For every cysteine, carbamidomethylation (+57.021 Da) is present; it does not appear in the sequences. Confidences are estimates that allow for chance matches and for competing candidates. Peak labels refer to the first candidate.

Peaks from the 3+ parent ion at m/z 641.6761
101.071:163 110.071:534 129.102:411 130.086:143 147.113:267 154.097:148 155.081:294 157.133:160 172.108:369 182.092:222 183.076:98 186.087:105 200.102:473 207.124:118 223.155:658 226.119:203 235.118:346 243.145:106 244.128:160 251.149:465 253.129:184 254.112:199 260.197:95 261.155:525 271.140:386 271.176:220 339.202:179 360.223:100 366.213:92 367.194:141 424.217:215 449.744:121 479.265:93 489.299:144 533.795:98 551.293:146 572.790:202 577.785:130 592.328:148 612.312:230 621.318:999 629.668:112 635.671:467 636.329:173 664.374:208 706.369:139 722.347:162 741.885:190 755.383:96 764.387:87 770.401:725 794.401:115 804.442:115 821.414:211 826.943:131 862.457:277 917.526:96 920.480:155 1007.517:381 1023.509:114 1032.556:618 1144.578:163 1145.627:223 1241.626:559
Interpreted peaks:
y1+ +K: 147.113
y2+ +N: 261.155
y3+ +V: 360.223
y6+ +CTT: 722.347
y7+ +V: 821.414
y8+ +V: 920.480
y9+ +S: 1007.517
y10+ +H: 1144.578
y10++: 572.790
y11+ +P: 1241.626
y11++: 621.318
y13++ +GL: 706.369
y14++ +A: 741.885
y15++ +G: 770.401
y16++ +L: 826.943
y17++ +A: 862.457
b2+ +QA: 200.102
b3+ +A: 271.140
y1-H2O+: 129.102
y1-NH3+: 130.086
y2-NH3+: 244.128
y11-H2O++: 612.312
b2-H2O+: 182.092
b2-NH3+: 183.076
b3-H2O+: 253.129
b3-NH3+: 254.112
b4-H2O+: 366.213
b4-NH3+: 367.194
b5-NH3+: 424.217
b7-H2O+: 551.293
b8-H2O+: 664.374
b10-H2O++: 449.744
b13-H2O++: 592.328
a1+: 101.071
a2+: 172.108
a3+: 243.145
p-H2O+++: 635.671
internal-GAG: 186.087
internal-PH-CO: 207.124
internal-PH: 235.118
internal-AGLP: 339.202
H immonium: 110.071
Top candidate: QAALGAGLPHSVVCTTVNK
Assignment confidence: 0.99
Formula: C82H139N25O26S
Theoretical neutral mass: 1922.0044 Da
Mass error: +1.1 ppm
Share of listed intensity explained: 71%
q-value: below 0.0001
Residues the ladder does not order: Q1-A2, G7-L8, C14-T16
Probably mixed in: HIDLSIDTQIK [z=2] - b2+ 251.149, y2+ 260.197, y4+ 489.299, b7+ 794.401, y7+ 804.442, y8+ 917.526, b9+ 1023.509, y9+ 1032.556

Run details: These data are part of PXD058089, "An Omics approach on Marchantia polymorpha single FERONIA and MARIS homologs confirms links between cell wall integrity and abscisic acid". The sample under study is from Marchantia polymorpha. The sample: run type: fraction series; material: thallus with rhizoids; pooled conditions: Tak-1, Tak-2, Mpfer-1, Mpmri-1; extract: strong cation exchange fractionation; fraction: SCX fraction 8. Proteins were subjected to digestion with trypsin. Mass spectrometer Q Exactive Plus, fragmentation HCD.